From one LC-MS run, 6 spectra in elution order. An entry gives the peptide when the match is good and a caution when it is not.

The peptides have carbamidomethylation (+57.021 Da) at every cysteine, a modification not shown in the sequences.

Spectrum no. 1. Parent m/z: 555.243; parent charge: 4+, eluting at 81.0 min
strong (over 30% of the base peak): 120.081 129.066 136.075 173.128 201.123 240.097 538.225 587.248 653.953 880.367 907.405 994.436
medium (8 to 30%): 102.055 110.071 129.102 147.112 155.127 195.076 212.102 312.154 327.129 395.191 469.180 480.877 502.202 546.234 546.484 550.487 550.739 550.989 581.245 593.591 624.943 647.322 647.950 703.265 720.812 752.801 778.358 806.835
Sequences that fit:
* EQSIFGDHRDEEEETHMK isolated at M+1 (probable)
Taxon: Homo sapiens | Neutral mass: 2216.943 Da (M+1 peak)
Fragment matches: 102.055: a1 | 110.071: H immonium | 120.081: F immonium | 129.102: y1-H2O | 147.112: y1 | 173.128: internal SI-CO | 201.123: internal SI | 240.097: b2-H2O | 327.129: b3-H2O | 480.877: y11³⁺ | 538.225: y13³⁺ | 550.487: prec-H2O⁴⁺ | 550.739: prec-NH3⁴⁺ | 550.989: prec-NH3⁴⁺ iso1 | 587.248: y14³⁺ | 624.943: y15³⁺ | 653.953: y16³⁺ | 720.812: y11²⁺ | 806.835: y13²⁺ | 880.367: y14²⁺

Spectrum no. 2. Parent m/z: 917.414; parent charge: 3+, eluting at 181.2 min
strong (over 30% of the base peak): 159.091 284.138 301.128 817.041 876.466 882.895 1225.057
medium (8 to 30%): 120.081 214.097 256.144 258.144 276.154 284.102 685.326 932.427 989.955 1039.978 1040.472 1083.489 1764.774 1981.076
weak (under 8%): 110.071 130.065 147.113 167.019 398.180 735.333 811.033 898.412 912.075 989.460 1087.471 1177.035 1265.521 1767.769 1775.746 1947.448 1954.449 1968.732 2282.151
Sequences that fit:
* WNPWSTNVPYATFTEHPMAGADEK isolated at M+1 (probable)
Taxon: Homo sapiens | Neutral mass: 2749.220 Da (M+1 peak)
Fragment matches: 110.071: H immonium | 120.081: F immonium | 147.113: y1 | 159.091: W immonium | 256.144: internal PW-CO | 258.144: y2-H2O | 276.154: y2 | 284.102: b2-NH3 | 284.138: internal PW | 301.128: b2 | 398.180: b3 | 685.326: internal PWSTNV | 817.041: y22³⁺ | 882.895: y16²⁺ | 932.427: y17²⁺ | 989.460: y18²⁺ | 989.955: y18²⁺ iso1 | 1039.978: y19²⁺ | 1040.472: y19²⁺ iso1 | 1083.489: y20²⁺ | 1225.057: y22²⁺ | 1764.774: y16

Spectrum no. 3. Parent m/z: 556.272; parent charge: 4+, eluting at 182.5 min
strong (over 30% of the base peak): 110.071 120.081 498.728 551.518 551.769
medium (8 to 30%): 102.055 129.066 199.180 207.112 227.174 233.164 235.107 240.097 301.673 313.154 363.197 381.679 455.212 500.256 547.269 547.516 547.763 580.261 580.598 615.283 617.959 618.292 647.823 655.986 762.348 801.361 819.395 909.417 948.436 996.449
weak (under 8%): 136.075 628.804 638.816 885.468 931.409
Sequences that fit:
* QQILHSEEFLSFFDHSTR isolated at M+1 (probable)
Taxon: Homo sapiens | Neutral mass: 2221.059 Da (M+1 peak)
Fragment matches: 102.055: E immonium | 110.071: H immonium | 120.081: F immonium | 199.180: internal IL-CO | 207.112: internal SF-CO | 227.174: internal IL | 235.107: internal SF | 240.097: b2-NH3 | 301.673: b5-H2O²⁺ | 363.197: y3 | 381.679: y6²⁺ | 455.212: y7²⁺ | 498.728: y8²⁺ | 500.256: y4 | 547.763: b9-H2O²⁺ | 551.518: prec-H2O⁴⁺ | 551.769: prec-NH3⁴⁺ | 580.261: y14³⁺ | 580.598: y14³⁺ iso1 | 615.283: y5 | 617.959: y15³⁺ | 618.292: y15³⁺ iso1 | 628.804: y10²⁺ | 647.823: b11-H2O²⁺ | 762.348: y6 | 801.361: y13²⁺ | 819.395: b7-NH3 | 909.417: y7 | 948.436: b8-NH3 | 996.449: y8

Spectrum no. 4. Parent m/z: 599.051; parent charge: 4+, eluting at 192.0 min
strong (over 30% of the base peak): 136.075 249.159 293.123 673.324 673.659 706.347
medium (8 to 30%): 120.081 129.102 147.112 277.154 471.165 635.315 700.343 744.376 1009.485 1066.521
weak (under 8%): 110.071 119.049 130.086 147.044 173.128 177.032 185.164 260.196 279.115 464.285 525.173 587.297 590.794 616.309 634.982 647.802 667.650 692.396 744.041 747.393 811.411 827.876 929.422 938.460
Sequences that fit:
* YIVN(+0.98)GSHEANKLQDMLDGFIK (likely)
* YIVNGSHEAN(+0.98)KLQDMLDGFIK (unlikely)
Positional isomers that this scan does not fully resolve.
Taxon: Homo sapiens | Neutral mass: 2392.175 Da
Fragment matches (top candidate): 110.071: H immonium | 120.081: F immonium | 129.102: y1-H2O | 130.086: y1-NH3 | 136.075: Y immonium | 147.112: y1 | 249.159: a2 | 260.196: y2 | 277.154: b2 | 464.285: y4 | 634.982: y17³⁺ | 635.315: y17³⁺ iso1 | 673.324: y18³⁺ | 673.659: y18³⁺ iso1 | 692.396: y6 | 706.347: y19³⁺ | 744.041: y20³⁺ | 744.376: y20³⁺ iso1 | 811.411: y14²⁺ | 938.460: y8 | 1009.485: y18²⁺ | 1066.521: y9

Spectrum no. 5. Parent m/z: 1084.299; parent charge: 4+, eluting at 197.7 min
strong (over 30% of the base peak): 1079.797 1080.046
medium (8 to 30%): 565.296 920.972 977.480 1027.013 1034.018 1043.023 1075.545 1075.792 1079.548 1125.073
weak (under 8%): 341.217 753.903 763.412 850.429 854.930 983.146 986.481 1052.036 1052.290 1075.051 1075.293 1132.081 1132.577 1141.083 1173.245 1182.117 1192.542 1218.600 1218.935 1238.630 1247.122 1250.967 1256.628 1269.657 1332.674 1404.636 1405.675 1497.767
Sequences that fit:
* EPILNIHDLTQIHSDMNLPVPDPILLTNSHDGLDGPTYK isolated at M+1 (possible)
Neutral mass: 4333.167 Da (M+1 peak)
Fragment matches: 341.217: internal ILN | 565.296: y5 | 753.903: b13-H2O²⁺ | 850.429: y8 | 854.930: b15-H2O²⁺ | 920.972: y17²⁺ | 977.480: b17-H2O²⁺ | 986.481: b17²⁺ | 1027.013: y19²⁺ | 1034.018: b18-H2O²⁺ | 1043.023: b18²⁺ | 1079.548: prec-H2O⁴⁺ | 1079.797: prec-NH3⁴⁺ | 1080.046: prec-NH3⁴⁺ iso1 | 1125.073: y21²⁺ | 1132.081: b20-H2O²⁺ | 1132.577: b20-NH3²⁺ | 1141.083: b20²⁺ | 1218.600: y33³⁺ | 1218.935: y33³⁺ iso1 | 1238.630: y23²⁺ | 1247.122: b22²⁺ | 1404.636: y13

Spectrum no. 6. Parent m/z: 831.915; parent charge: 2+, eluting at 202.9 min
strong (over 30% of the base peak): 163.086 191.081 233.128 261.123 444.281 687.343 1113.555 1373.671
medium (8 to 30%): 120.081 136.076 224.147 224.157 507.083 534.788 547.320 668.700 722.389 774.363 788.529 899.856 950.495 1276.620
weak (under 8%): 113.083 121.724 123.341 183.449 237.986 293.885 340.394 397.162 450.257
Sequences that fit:
* (+43.01)-FVPYYDLFMPSLK (probable)
* (+43.01)-FVPYYDIFMPSLK (unlikely)
These differ only by I and L, which have the same mass.
Neutral mass: 1661.815 Da
Fragment matches (top candidate): 120.081: F immonium | 136.076: Y immonium | 163.086: a1 | 191.081: b1 | 233.128: internal PY-CO | 261.123: internal PY | 444.281: y4 | 687.343: y11²⁺ | 722.389: y6 | 950.495: y8 | 1113.555: y9 | 1276.620: y10 | 1373.671: y11

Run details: In terms of species, the sample is from Homo sapiens. Sample details: material: cells; strain: 143B.TK- and its rho0 derivative (mixed); method: SILAC labelling, Q Exactive; silac mix: rho0 cells versus parental 143B.TK- cells; fraction: pH 5. For digestion, trypsin was used. Fragment ions were generated by HCD.